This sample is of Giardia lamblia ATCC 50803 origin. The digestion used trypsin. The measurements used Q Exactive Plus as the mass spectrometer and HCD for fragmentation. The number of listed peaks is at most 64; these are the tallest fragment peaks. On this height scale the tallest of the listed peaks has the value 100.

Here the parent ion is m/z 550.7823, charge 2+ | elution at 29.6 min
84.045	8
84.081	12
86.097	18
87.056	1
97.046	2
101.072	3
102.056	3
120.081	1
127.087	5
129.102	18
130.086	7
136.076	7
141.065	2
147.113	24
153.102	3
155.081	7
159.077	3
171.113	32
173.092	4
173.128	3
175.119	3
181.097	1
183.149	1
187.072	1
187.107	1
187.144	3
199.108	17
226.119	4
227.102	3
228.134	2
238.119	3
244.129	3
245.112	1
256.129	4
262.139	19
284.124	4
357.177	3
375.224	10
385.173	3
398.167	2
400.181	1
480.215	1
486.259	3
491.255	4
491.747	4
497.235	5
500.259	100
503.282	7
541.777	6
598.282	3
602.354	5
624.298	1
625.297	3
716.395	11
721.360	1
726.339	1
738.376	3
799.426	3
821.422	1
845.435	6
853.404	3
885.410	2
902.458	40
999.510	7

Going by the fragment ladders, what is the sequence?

In neutral form, the 2+ precursor at m/z 550.7823 has a mass of 1099.550 Da.

y ladder, starting at 19.018 for water plus a proton, read from the C-terminus:
y1 147.113: +128.095 = K
y2 262.139: +115.026 = D
y3 375.224: +113.085 = L/I
y4 503.282: +128.058 = Q
y5 602.354: +99.072 = V
y6 716.395: +114.041 = N
y7 845.435: +129.040 = E
y8 902.458: +57.023 = G
y9 999.510: +97.052 = P
How far from the last y ion to MH+? 101.05 = T

Series: b; read from: N-terminus; start: a proton (1.007):
b2 199.108: +198.101 = a gap that may be P + T (this step gives no order)
b3 256.129: +57.021 = G
b4 385.173: +129.044 = E
b6 598.282: +213.109 = a gap that may be G + R, or N + V (this step gives no order)
b7 726.339: +128.057 = Q
The whole peptide (MH+ - H2O) lies 356.21 above the last b ion, matching a gap that this step does not resolve

Peptide match TPGENVQLDK; calc. mass 1099.551 Da. Caveat: nothing in these steps tells L from I.

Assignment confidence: high, 99%
Peaks accounted for: y9^2+ = 500.259, y8 = 902.458, a2 = 171.113, y1 = 147.113, y2 = 262.139, y1-18 = 129.102, immonium L/I = 86.097, b2 = 199.108, immonium K-17 = 84.081, y6 = 716.395, y3 = 375.224, immonium E-18 = 84.045, y4 = 503.282, y1-17 = 130.086, PG internal = 155.081, y9 = 999.510, y7 = 845.435, p-18^2+ = 541.777, y5 = 602.354, PGENV internal = 497.235, PG-28 internal = 127.087, PGE internal = 284.124, y9-18^2+ = 491.255, b3 = 256.129, y9-17^2+ = 491.747, b6 = 598.282, b3-18 = 238.119, PGENVQ internal = 625.297, immonium E = 102.056, immonium Q = 101.072, y4-17 = 486.259, y2-18 = 244.129, a4 = 357.177, GE-28 internal = 159.077, b4 = 385.173, PGEN internal = 398.167, a3 = 228.134, GE internal = 187.072, GENV internal = 400.181, b8-18 = 821.422, immonium N = 87.056, b7 = 726.339, y2-17 = 245.112, b2-18 = 181.097